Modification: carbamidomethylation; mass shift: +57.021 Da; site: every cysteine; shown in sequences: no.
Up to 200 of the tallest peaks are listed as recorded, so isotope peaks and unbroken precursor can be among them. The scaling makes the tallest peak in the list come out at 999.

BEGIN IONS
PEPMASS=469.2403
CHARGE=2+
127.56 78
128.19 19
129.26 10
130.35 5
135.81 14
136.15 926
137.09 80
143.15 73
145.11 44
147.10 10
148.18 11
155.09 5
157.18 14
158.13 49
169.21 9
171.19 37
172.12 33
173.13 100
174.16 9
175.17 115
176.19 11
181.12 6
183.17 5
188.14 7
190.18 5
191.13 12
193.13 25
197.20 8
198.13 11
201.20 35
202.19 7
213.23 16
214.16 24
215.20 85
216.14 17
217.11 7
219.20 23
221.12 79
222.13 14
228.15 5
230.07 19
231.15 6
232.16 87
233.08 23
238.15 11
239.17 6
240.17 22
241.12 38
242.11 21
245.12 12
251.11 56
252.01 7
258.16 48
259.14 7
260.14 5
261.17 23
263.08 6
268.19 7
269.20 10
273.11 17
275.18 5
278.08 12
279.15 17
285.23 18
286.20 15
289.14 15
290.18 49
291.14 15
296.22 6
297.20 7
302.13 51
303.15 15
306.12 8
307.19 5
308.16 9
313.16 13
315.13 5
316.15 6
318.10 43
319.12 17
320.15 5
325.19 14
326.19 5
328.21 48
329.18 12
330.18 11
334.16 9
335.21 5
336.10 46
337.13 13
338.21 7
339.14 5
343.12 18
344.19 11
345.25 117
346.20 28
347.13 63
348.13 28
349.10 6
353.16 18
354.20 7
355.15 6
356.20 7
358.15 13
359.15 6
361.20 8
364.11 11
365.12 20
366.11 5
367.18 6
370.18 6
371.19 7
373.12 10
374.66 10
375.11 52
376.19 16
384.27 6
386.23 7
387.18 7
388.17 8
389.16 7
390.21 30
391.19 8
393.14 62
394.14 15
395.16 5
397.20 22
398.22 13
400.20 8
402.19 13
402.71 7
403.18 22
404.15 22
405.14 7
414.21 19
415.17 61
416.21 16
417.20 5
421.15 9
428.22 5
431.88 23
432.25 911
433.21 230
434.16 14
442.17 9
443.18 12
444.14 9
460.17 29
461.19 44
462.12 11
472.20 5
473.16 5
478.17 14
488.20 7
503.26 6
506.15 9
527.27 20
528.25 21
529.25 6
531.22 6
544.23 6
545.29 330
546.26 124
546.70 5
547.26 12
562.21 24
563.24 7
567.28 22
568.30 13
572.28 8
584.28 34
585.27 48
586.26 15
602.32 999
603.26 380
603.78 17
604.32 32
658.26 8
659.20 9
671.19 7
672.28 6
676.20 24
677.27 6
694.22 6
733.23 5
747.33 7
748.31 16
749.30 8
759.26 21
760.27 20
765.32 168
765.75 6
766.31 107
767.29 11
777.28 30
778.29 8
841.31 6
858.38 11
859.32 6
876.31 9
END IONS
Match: GDYGISLGR (prob. 99%)
Modifications: none
Formula: C40H64N12O14
Theoretical neutral mass: 936.4665 Da
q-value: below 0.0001
Source protein: Nucleoside diphosphate kinase (ndk, Q116S1)
What each peak is: 175.17 [y1+] | 232.16 [y2+] | 345.25 [y3+] | 432.25 [y4+] | 545.29 [y5+] | 602.32 [y6+] | 765.32 [y7+] | 173.13 [b2+] | 336.10 [b3+] | 393.14 [b4+] | 158.13 [y1-NH3+] | 214.16 [y2-H2O+] | 215.20 [y2-NH3+] | 328.21 [y3-NH3+] | 527.27 [y5-H2O+] | 584.28 [y6-H2O+] | 318.10 [b3-H2O+] | 375.11 [b4-H2O+] | 145.11 [a2+] | 136.15 [Y immonium] | 376.19 [b4-H2O+ isotope] | 394.14 [b4+ isotope] | 433.21 [y4+ isotope] | 546.26 [y5+ isotope] | 603.26 [y6+ isotope]

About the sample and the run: Taxonomy: Trichodesmium erythraeum IMS101. Recorded for this sample: strain: IMS101. Digestion was done with trypsin. Spectrometer: Orbitrap Fusion. Fragment masses are of low resolution, good to about 0.5 m/z.